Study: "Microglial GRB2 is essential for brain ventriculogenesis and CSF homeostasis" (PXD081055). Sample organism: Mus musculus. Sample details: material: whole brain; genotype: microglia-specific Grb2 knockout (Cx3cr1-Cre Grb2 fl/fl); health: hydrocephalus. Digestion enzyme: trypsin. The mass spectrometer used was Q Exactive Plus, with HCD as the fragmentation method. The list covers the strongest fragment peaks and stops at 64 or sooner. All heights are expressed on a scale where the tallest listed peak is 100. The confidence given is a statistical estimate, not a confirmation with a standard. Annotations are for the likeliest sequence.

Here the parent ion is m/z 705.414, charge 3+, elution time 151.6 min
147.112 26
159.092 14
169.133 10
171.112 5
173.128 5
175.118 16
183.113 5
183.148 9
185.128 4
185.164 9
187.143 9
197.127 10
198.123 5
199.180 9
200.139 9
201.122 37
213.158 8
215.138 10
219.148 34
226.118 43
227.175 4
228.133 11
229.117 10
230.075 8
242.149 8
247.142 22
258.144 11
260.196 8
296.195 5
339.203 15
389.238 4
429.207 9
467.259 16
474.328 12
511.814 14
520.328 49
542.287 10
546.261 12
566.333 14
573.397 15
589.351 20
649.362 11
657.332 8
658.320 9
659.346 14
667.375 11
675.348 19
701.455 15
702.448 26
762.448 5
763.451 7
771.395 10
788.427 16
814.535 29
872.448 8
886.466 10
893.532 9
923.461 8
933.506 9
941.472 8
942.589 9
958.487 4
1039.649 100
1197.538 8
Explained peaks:
y(1)	147.112
internal VP-28	169.133
internal VT-28	173.128
internal VT-18	183.113
internal VL-28	185.164
y(3)^2+	187.143
internal VP	197.127
internal PQ-28	198.123
internal LL-28	199.180
internal LN-28	200.139
internal VT	201.122
internal VL	213.158
internal IT	215.138
a(2)	219.148
internal PQ	226.118
internal LL	227.175
internal LN	228.133
internal QI	242.149
b(2)	247.142
y(2)	260.196
internal PQI	339.203
internal LNSN	429.207
internal PQIQ	467.259
y(4)	474.328
y(9)-17^2+	511.814
y(9)^2+	520.328
y(5)	573.397
b(6)-18	657.332
b(6)-17	658.320
internal PQIQVT	667.375
b(6)	675.348
y(6)	701.455
b(7)-17	771.395
b(7)	788.427
y(7)	814.535
b(8)-17	872.448
y(8)	942.589
b(9)-18	958.487
y(9)	1039.649
Peptide: FVLNSNITSVPQIQVTLLK
Posterior probability: 99%
PTMs: none; Chemical formula: C97H164N24O28; Explained intensity: 72%; Cleavages seen: 12 of 18; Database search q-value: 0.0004